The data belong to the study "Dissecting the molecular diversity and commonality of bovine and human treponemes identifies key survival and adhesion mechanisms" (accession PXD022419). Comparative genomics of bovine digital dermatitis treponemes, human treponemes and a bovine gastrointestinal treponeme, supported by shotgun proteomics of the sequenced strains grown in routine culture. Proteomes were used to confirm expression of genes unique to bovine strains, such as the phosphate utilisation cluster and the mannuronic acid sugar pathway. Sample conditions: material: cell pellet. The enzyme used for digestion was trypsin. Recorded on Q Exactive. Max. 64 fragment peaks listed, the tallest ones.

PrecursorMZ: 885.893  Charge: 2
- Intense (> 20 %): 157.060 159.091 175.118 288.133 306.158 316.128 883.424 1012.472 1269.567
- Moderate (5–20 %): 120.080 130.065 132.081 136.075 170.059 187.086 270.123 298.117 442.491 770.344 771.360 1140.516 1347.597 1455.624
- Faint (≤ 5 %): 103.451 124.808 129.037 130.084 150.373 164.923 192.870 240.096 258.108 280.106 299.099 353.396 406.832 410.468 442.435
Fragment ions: 175.12 -> y1 +R, 306.16 -> y2 +M, 770.34 -> y6, 883.42 -> y7 +L, 1012.47 -> y8 +E, 1140.52 -> y9 +Q, 1269.57 -> y10 +E, 1455.62 -> y11 +W, 316.13 -> b2 +EW, 298.12 -> b2-H2O, 288.13 -> a2, 240.10 -> internal EQ-H2O, 258.11 -> internal EQ, 136.08 -> imm Y, 159.09 -> imm W
Candidate: EWWEQELSYVDMR
Probability correct: 0.98
Mods: none
Formula: C80H111N19O25S
Monoisotopic mass: 1769.7719 Da
Matched intensity: 70%
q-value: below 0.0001
From protein: 4-alpha-glucanotransferase (HMPREF9195_00894, A0AA87NV42)
Residues: 557-569
Measured neutral mass: 1769.771 Da
Residues the ladder does not order: E1-W2, S8-D11